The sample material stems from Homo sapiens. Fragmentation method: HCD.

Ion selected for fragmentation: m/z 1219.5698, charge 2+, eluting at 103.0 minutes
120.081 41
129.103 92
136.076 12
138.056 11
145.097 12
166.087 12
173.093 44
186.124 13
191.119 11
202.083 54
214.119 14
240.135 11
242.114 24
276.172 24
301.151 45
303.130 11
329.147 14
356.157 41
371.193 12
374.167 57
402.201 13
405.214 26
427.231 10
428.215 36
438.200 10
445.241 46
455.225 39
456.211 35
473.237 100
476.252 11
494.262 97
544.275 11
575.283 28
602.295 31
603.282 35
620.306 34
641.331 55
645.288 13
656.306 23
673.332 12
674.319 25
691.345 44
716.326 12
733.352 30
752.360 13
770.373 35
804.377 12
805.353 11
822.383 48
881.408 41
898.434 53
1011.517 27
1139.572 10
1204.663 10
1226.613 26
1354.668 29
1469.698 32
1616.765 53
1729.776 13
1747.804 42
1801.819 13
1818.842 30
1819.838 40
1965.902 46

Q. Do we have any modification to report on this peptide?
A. No, nothing to report.

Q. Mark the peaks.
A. 166.09 [y(1) +F]; 494.26 [y(4) +KEA]; 641.33 [y(5) +F]; 770.37 [y(6) +E]; 898.43 [y(7) +Q]; 1011.52 [y(8) +I]; 1139.57 [y(9) +Q]; 1226.61 [y(10) +S]; 1354.67 [y(11) +Q]; 1469.70 [y(12) +D]; 1616.77 [y(13) +F]; 1747.80 [y(14) +M]; 1818.84 [y(15) +A]; 1965.90 [y(16) +F]; 173.09 [b(2) +AT]; 374.17 [b(4) +SN]; 473.24 [b(5) +V]; 620.31 [b(6) +F]; 691.35 [b(7) +A]; 822.38 [b(8) +M]; 476.25 [y(4)-H2O]; 752.36 [y(6)-H2O]; 881.41 [y(7)-NH3]; 1801.82 [y(15)-NH3]; 242.11 [b(3)-H2O]; 356.16 [b(4)-H2O]; 455.23 [b(5)-H2O]; 456.21 [b(5)-NH3]; 602.30 [b(6)-H2O]; 603.28 [b(6)-NH3]; 673.33 [b(7)-H2O]; 674.32 [b(7)-NH3]; 804.38 [b(8)-H2O]; 805.35 [b(8)-NH3]; 145.10 [a(2)]; 445.24 [a(5)]; 186.12 [internal NV-CO]; 202.08 [internal SN]; 214.12 [internal NV]; 276.17 [internal FK]; 301.15 [internal SNV]; 303.13 [internal TSN]; 371.19 [internal IQE]; 402.20 [internal TSNV]; 405.21 [internal EFK]; 120.08 [Imm-F]; 1819.84 [y(15) iso1]

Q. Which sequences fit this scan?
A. ATSNVFAMFDQSQIQEFKEAF - firm

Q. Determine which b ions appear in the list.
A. b2, b4, b5, b6, b7 and b8.

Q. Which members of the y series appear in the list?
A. y1, y4, y5, y6, y7, y8, y9, y10, y11, y12, y13, y14, y15 and y16.

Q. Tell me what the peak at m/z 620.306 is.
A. It is b(6) at m/z 620.306: the first 6 residues (ATSNVF), charge 1+.

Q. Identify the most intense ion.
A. The annotation at m/z 473.237 is b(5), which stands for the first 5 residues (ATSNV), charge 1+.